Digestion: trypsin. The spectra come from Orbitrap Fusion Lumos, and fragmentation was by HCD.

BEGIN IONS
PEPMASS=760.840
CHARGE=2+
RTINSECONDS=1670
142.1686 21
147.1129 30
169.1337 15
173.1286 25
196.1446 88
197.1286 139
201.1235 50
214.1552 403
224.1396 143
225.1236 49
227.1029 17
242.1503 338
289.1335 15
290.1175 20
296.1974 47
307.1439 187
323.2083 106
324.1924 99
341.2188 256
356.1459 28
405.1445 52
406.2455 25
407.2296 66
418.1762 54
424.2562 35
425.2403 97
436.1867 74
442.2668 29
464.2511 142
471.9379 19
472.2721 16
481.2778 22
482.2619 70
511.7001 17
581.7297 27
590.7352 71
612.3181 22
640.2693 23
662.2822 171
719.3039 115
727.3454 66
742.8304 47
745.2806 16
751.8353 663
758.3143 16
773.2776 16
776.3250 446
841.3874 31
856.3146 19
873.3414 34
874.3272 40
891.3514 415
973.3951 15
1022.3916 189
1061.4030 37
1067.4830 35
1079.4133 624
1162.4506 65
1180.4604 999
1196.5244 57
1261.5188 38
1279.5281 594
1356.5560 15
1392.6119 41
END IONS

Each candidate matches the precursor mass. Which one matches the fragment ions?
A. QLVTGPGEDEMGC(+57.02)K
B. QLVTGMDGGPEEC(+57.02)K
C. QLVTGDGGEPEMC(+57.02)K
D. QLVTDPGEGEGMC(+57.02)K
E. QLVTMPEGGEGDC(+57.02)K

(B)

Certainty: 99%
Labelled peaks: y1 at 147.1129, y2 at 307.1439, y3 at 436.1867, y5 at 662.2822, y6 at 719.3039, y7 at 776.3250, y8 at 891.3514, y9 at 1022.3916, y9++ at 511.7001, y10 at 1079.4133, y11 at 1180.4604, y11++ at 590.7352, y12 at 1279.5281, y12++ at 640.2693, y13 at 1392.6119, b2 at 242.1503, b3 at 341.2188, b4 at 442.2668, y2-H2O at 289.1335, y2-NH3 at 290.1175, y3-H2O at 418.1762, y7-H2O at 758.3143, y8-H2O at 873.3414, y8-NH3 at 874.3272, y10-H2O at 1061.4030, y11-H2O at 1162.4506, y11-H2O++ at 581.7297, y12-H2O at 1261.5188, b2-H2O at 224.1396, b2-NH3 at 225.1236, b3-H2O at 323.2083, b3-NH3 at 324.1924, b4-H2O at 424.2562, b4-NH3 at 425.2403, b5-H2O at 481.2778, b5-NH3 at 482.2619, b6-H2O at 612.3181, b7-H2O at 727.3454, b9-H2O at 841.3874, b11-H2O at 1067.4830, b12-H2O at 1196.5244, b13-H2O at 1356.5560, a2 at 214.1552, p-H2O++ at 751.8353, internal VT-CO at 173.1286, internal VT at 201.1235, internal PE at 227.1029, internal PEE at 356.1459, internal TGMD at 405.1445